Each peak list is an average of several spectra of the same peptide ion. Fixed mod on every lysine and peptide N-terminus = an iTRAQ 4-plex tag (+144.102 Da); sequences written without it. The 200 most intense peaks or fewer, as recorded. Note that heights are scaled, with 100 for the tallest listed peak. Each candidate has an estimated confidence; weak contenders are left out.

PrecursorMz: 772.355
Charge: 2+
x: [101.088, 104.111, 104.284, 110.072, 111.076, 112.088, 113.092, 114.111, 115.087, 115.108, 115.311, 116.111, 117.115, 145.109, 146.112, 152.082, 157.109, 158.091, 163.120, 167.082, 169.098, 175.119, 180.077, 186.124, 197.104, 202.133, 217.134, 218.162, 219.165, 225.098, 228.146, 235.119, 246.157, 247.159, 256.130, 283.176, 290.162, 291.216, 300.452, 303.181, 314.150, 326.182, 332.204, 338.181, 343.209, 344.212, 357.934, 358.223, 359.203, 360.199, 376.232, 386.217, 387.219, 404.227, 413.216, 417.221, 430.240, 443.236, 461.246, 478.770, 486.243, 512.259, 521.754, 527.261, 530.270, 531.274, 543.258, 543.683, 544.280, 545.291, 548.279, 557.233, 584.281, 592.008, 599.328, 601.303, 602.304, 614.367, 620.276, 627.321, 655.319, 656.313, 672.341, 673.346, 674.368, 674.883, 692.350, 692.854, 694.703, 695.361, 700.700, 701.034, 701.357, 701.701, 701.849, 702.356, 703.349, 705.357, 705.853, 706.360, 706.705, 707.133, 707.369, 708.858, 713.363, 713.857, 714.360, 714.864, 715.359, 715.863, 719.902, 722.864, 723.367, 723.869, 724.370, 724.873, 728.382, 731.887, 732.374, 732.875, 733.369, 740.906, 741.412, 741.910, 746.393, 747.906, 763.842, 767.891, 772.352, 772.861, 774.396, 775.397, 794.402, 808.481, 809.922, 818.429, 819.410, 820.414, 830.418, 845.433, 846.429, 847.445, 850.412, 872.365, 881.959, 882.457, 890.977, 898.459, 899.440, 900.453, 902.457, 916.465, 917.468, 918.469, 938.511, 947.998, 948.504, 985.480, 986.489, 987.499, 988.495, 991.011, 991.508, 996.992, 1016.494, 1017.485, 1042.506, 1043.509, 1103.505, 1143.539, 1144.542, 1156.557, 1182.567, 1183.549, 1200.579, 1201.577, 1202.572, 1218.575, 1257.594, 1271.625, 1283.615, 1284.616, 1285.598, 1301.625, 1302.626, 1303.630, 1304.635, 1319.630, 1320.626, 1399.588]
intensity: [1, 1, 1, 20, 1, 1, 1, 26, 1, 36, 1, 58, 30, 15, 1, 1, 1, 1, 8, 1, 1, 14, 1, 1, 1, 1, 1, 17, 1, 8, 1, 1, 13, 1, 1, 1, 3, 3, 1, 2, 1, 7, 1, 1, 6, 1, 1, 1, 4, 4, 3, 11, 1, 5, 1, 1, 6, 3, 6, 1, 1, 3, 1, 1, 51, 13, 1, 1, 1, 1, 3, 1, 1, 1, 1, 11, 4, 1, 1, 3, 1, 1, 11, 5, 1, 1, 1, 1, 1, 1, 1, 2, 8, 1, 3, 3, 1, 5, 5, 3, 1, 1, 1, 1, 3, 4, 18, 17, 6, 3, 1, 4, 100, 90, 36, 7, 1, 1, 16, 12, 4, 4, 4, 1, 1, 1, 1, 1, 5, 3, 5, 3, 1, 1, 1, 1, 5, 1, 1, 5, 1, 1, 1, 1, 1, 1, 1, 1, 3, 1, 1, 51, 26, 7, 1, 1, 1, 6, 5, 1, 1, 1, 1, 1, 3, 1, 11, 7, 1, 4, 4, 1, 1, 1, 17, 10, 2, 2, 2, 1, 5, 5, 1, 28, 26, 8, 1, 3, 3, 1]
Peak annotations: [(175.119, "y1"), (343.209, "y3"), (430.240, "y4"), (544.280, "y5"), (601.303, "y6"), (672.341, "y7"), (819.410, "y8"), (916.465, "y9"), (246.157, "b1"), (303.181, "b2"), (404.227, "b3"), (461.246, "b4"), (872.365, "b7"), (157.109, "y1-H2O"), (158.091, "y1-NH3"), (228.146, "y2-H2O"), (326.182, "y3-NH3"), (413.216, "y4-NH3"), (527.261, "y5-NH3"), (584.281, "y6-NH3"), (655.319, "y7-NH3"), (898.459, "y9-H2O"), (899.440, "y9-NH3"), (985.480, "y10-H3PO4"), (1042.506, "y11-H3PO4"), (521.754, "y11-H3PO4(2+)"), (1143.539, "y12-H3PO4"), (386.217, "b3-H2O"), (443.236, "b4-H2O"), (530.270, "b5-H3PO4"), (627.321, "b6-H3PO4"), (774.396, "b7-H3PO4"), (845.433, "b8-H3PO4"), (902.457, "b9-H3PO4"), (1016.494, "b10-H3PO4"), (1200.579, "b12-H3PO4"), (1271.625, "b13-H3PO4"), (218.162, "a1"), (376.232, "a3"), (723.367, "precursor-H3PO4(2+)"), (763.842, "precursor-NH3(2+)"), (772.352, "precursor(2+)"), (169.098, "PA internal"), (256.130, "SPA internal"), (112.088, "immonium R-NH3"), (145.109, "cleaved tag"), (114.111, "reporter"), (115.108, "reporter"), (116.111, "reporter"), (117.115, "reporter"), (146.112, "cleaved tag M+1"), (219.165, "a1 M+1"), (247.159, "b1 M+1"), (344.212, "y3 M+1"), (387.219, "b3-H2O M+1"), (531.274, "b5-H3PO4 M+1"), (545.291, "y5 M+1"), (602.304, "y6 M+1"), (656.313, "y7-NH3 M+1"), (673.346, "y7 M+1"), (723.869, "precursor-H3PO4(2+) M+1"), (724.370, "precursor-H3PO4(2+) M+2"), (724.873, "precursor-H3PO4(2+) M+3"), (772.861, "precursor(2+) M+1"), (775.397, "b7-H3PO4 M+1"), (820.414, "y8 M+1"), (846.429, "b8-H3PO4 M+1"), (847.445, "b8-H3PO4 M+2"), (900.453, "y9-NH3 M+1"), (917.468, "y9 M+1"), (918.469, "y9 M+2"), (986.489, "y10-H3PO4 M+1"), (987.499, "y10-H3PO4 M+2"), (988.495, "y10-H3PO4 M+3"), (1017.485, "b10-H3PO4 M+1"), (1043.509, "y11-H3PO4 M+1"), (1144.542, "y12-H3PO4 M+1"), (1201.577, "b12-H3PO4 M+1"), (1202.572, "b12-H3PO4 M+2")]
Candidates:
1. TGTGS[+79.9663]PFAGNSPAR, probability 99%
Modifications: phosphorylation on S5 | Elemental formula: C59[13C]3H99N19[15N]O24P | Explained intensity: 71% | Protein match: Zinc finger CCCH domain-containing protein 4 (Zc3h4, Q6ZPZ3) | Position in protein: 1266-1279 | Order taken from the database: P12-A13

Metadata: This one is from Mus musculus. How were the ions fragmented? By HCD.